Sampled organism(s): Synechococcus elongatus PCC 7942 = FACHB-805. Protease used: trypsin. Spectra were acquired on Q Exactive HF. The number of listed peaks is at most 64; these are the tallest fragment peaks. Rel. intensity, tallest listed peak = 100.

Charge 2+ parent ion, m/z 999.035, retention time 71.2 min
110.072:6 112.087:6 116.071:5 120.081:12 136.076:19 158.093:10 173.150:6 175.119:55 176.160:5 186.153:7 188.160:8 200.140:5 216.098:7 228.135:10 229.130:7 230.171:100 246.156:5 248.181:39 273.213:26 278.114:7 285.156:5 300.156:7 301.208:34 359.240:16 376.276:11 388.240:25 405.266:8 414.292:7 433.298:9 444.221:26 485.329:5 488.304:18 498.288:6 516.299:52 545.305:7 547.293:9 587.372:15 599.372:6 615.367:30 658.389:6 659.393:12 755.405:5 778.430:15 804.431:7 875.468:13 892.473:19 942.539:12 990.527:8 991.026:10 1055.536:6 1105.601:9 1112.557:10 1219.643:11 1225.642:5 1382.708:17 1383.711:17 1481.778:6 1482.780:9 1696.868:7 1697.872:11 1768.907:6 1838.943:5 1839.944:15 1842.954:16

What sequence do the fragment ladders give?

The precursor is at m/z 999.035, its charge is 2+, and its neutral mass is 1996.055 Da.

y series | from C-terminus | start H2O + H+ (19.018):
y1 175.119: +156.101 = R
y2 246.156: +71.037 = A
y3 359.240: +113.084 = L/I
y ion 545.305: +186.065 = perhaps W, or A + D, or E + G (order unknown)
y ion 658.389: +113.084 = L/I
y ion 942.539: +284.150 = perhaps Q + R (order unknown)
y ion 1105.601: +163.062 = Y
y ion 1219.643: +114.042 = N
y ion 1382.708: +163.065 = Y
y ion 1481.778: +99.070 = V
y ion 1696.868: +215.090 = perhaps N + T, or Q + S (order unknown)
Subtracting the last y ion from MH+: 300.19 = A with the terminal +229.16

With a proton (1.007) as the starting point, the b ladder from the N-terminus reads:
b1 301.208: +300.201 = A with the terminal +229.16
b2 388.240: +87.032 = S
b3 516.299: +128.059 = Q
b4 615.367: +99.068 = V
b5 778.430: +163.063 = Y
b6 892.473: +114.043 = N
b7 1055.536: +163.063 = Y
b8 1112.557: +57.021 = G
b9 1225.642: +113.085 = L/I

Across the two ladders, b 1225.642 to the complement of y 658.389: 114.04 = N

That gives (tmt)-ASQVYNYGLNL<gap 186.065>LAR; these steps do not settle the rest. Leu and Ile weigh the same, so both are written L.

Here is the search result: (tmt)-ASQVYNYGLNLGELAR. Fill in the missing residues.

The gap of 186.065 is GE, calculated 186.064.
The whole peptide comes to 1996.058 Da, against 1996.055 measured.

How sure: almost certain, 99%
What each peak is: 112.087 (R-NH3 immonium); 136.076 (Y immonium); 158.093 (y1-NH3); 175.119 (y1); 200.140 (int(QV-CO)); 216.098 (int(SQ)); 228.135 (int(QV)); 229.130 (y2-NH3); 230.171 (intact tag); 246.156 (y2); 273.213 (a1); 278.114 (int(YN)); 285.156 (int(GLN)); 300.156 (int(LGE)); 301.208 (b1); 359.240 (y3); 388.240 (b2); 488.304 (a3); 498.288 (b3-H2O); 516.299 (b3); 545.305 (y5); 587.372 (a4); 615.367 (b4); 658.389 (y6); 755.405 (y7-NH3); 778.430 (b5); 892.473 (b6); 942.539 (y9); 990.527 (parent-NH3++); 991.026 (parent-NH3++ 13C); 1055.536 (b7); 1105.601 (y10); 1112.557 (b8); 1219.643 (y11); 1225.642 (b9); 1382.708 (y12); 1383.711 (y12 13C); 1481.778 (y13); 1482.780 (y13 13C); 1696.868 (y15); 1697.872 (y15 13C)